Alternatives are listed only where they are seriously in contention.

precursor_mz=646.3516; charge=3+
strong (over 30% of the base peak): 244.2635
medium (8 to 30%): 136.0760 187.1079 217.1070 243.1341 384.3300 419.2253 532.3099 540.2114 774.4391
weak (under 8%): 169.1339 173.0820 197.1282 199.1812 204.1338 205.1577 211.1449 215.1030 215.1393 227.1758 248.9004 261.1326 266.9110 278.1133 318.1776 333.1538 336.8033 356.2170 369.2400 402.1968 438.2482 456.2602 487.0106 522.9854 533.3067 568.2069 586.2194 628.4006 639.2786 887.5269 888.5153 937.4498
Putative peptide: DVYNFGQLILEILTNGK
Posterior probability: 99%
PTMs: none
Molecular formula: C89H141N21O27
Theoretical neutral mass: 1936.0306 Da
Precursor mass error: +1.2 ppm
Explained intensity: 29%
Backbone bonds with an ion: 9 of 16
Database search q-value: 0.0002
Residues whose order the peaks leave open: D1-V2, Y3-F5, G6-L8, E11-I12, G16-K17
Ion assignments:
m/z 204.13: y2 +GK
m/z 318.18: y3 +N
m/z 419.23: y4 +T
m/z 532.31: y5 +L
m/z 774.44: y7 +EI
m/z 887.53: y8 +L
m/z 215.10: b2 +DV
m/z 639.28: b5 +YNF
m/z 937.45: b8 +GQL
m/z 402.20: y4-17
m/z 187.11: a2
m/z 333.15: internal FGQ
m/z 356.22: internal ILE
m/z 136.08: imm. Y

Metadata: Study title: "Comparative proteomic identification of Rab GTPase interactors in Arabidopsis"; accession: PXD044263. Source organism: Arabidopsis thaliana. Digested with trypsin. Source instrument: Q Exactive.